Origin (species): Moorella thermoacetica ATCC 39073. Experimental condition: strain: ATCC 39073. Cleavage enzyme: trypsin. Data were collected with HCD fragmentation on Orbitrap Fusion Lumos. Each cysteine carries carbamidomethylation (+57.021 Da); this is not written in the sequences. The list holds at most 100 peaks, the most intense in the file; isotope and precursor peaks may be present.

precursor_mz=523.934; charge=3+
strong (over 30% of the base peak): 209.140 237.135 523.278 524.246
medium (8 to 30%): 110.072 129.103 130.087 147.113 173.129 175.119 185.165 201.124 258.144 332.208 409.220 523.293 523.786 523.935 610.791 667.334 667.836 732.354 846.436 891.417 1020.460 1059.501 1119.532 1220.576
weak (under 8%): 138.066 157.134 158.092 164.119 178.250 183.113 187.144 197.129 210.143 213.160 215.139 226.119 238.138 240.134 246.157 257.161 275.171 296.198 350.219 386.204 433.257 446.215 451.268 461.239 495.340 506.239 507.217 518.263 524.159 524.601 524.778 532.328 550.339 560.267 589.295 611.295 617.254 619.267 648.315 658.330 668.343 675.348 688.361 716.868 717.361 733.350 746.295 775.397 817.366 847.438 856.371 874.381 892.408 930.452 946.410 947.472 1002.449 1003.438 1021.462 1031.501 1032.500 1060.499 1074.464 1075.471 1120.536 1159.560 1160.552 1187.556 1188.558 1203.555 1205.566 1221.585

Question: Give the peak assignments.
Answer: {"147.113": "y1", "275.171": "y2", "675.348": "y5", "891.417": "y7", "446.215": "y7++", "1020.460": "y8", "1119.532": "y9", "560.267": "y9++", "1220.576": "y10", "610.791": "y10++", "667.334": "y11++", "716.868": "y12++", "237.135": "b2", "350.219": "b3", "451.268": "b4", "550.339": "b5", "648.315": "b11++", "129.103": "y1-H2O", "130.087": "y1-NH3", "257.161": "y2-H2O", "258.144": "y2-NH3", "386.204": "y3-H2O", "874.381": "y7-NH3", "1002.449": "y8-H2O", "1003.438": "y8-NH3", "1203.555": "y10-NH3", "658.330": "y11-H2O++", "332.208": "b3-H2O", "433.257": "b4-H2O", "532.328": "b5-H2O", "209.140": "a2", "518.263": "precursor-NH3+++", "523.935": "precursor+++", "173.129": "internal-TV-CO", "183.113": "internal-TV-H2O", "185.165": "internal-VI-CO", "187.144": "internal-IT-CO", "197.129": "internal-IT-H2O", "201.124": "internal-TV", "213.160": "internal-VI", "215.139": "internal-IT", "110.072": "immonium H", "210.143": "a2 iso1", "238.138": "b2 iso1", "611.295": "y10++ iso1", "667.836": "y11++ iso1", "668.343": "y11++ iso2", "1021.462": "y8 iso1", "1120.536": "y9 iso1", "1221.585": "y10 iso1"}

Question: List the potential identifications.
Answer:
1. HVITVESERDEQK (confidence 0.99)